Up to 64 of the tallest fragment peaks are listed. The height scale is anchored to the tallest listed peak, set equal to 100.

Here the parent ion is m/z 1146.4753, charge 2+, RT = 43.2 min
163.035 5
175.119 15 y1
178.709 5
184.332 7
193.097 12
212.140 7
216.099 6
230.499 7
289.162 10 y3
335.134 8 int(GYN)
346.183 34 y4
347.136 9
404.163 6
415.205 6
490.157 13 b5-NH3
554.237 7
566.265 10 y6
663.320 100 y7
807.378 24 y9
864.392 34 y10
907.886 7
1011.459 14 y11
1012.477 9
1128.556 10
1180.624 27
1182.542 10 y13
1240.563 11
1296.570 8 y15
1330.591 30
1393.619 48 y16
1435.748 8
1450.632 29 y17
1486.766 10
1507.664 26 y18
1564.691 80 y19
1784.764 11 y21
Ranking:
#1 GDGYNGYGGGPGGGNFGGSPGYGGGR with an M+1 precursor	0.85
PTMs: none | Molecular formula: C97H131N31O35 | Bonds covered: 15 of 25 | From protein: Heterogeneous nuclear ribonucleoproteins A2/B1 (HNRNPA2B1, P22626) | Species: Homo sapiens

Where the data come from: Origin (species): Homo sapiens. Sample conditions: clinical group: rheumatoid arthritis; material: CD14+ monocytes; treatment: tocilizumab; time: 4 months; method: LC-MS/MS Q Exactive. Ion dissociation was performed by HCD.